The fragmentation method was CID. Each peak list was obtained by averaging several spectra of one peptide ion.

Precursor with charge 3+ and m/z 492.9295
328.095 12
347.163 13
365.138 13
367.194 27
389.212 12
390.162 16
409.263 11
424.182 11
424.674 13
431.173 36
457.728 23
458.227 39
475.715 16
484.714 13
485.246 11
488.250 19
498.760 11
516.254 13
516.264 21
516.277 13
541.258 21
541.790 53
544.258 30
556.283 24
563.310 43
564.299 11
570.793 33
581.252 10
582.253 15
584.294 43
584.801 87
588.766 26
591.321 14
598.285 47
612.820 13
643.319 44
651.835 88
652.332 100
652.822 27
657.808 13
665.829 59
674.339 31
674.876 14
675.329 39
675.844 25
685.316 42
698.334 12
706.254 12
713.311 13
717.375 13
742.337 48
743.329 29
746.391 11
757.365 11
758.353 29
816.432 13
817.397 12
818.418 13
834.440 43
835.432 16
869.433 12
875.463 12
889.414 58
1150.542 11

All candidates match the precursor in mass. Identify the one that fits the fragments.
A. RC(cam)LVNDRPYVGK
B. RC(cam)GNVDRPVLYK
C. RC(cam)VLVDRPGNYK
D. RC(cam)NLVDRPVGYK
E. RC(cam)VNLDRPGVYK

D
b and y ions matched: 6 for A, 2 for B, 3 for C, 10 for D and 7 for E.

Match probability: 99%
Fragment assignments: 652.332 (y11-17^2), 651.835 (y11-18^2), 665.829 (b11^2), 643.319 (b5), 563.310 (y5), 584.294 (b10^2), 834.440 (y7), 431.173 (b3), 544.258 (b4), 758.353 (b6), 367.194 (y3), 652.822 (y11-17^2 iso1), 457.728 (b7^2), 516.264 (a4), 835.432 (y7 iso1), 816.432 (y7-18), 817.397 (y7-17), 1150.542 (b10-17)